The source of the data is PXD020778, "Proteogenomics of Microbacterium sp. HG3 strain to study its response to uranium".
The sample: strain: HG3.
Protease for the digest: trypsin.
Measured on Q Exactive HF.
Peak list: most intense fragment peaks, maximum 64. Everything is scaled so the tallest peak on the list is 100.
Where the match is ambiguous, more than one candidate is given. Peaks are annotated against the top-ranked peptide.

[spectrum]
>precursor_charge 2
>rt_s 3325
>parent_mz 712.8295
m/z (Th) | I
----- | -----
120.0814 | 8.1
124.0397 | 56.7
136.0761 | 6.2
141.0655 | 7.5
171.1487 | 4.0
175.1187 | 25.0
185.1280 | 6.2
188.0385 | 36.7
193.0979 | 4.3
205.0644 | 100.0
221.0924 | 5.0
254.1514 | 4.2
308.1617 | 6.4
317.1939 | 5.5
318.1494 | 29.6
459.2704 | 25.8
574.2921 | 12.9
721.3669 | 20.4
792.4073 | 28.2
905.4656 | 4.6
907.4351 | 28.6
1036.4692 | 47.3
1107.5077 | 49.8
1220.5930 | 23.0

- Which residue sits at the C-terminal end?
  R, arginine.

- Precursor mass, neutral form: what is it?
  The m/z less the proton mass (1.00728), all multiplied by 2, is 1423.644 Da.

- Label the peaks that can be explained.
  175.1187 [y1 +R], 317.1939 [y3 +AA], 459.2704 [y5 +AA], 574.2921 [y6 +D], 721.3669 [y7 +F], 792.4073 [y8 +A], 907.4351 [y9 +D], 1036.4692 [y10 +E], 1107.5077 [y11 +A], 1220.5930 [y12 +L], 205.0644 [b2 +GM(ox)], 318.1494 [b3 +L], 141.0655 [b2-CH4SO], 254.1514 [b3-CH4SO], 185.1280 [LA internal], 120.0814 [imm. F]

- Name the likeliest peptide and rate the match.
  GM(ox)LAEDAFDAAAAR - 99%

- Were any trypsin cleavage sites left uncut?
  None were missed.